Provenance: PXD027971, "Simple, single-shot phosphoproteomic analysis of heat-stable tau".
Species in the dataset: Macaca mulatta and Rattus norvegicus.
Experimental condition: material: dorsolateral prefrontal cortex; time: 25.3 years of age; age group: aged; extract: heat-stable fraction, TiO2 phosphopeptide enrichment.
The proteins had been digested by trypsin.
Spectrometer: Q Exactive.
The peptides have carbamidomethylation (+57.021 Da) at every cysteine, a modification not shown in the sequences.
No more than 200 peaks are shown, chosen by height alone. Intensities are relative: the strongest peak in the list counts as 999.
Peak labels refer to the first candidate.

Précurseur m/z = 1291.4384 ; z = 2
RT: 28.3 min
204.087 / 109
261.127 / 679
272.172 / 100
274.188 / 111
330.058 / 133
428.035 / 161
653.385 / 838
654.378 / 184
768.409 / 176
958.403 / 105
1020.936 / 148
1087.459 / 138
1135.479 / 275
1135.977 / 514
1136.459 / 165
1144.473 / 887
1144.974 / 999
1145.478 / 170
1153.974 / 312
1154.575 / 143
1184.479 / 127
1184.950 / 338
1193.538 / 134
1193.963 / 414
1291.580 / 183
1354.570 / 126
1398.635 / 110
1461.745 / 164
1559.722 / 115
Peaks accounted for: y(2) +VR = 274.19 | y(5) +HKN = 653.39 | y(6) +D = 768.41 | y(9) +EKE = 1154.58 | y(11) +ED = 1398.64 | y(19)-H3PO4²⁺ = 1184.95
Proposed sequence: DDS[Phospho]HS[Phospho]AEDS[Phospho]EDEKEDHKNVR (confidence 0.75)
Neutral mass: 2580.862 Da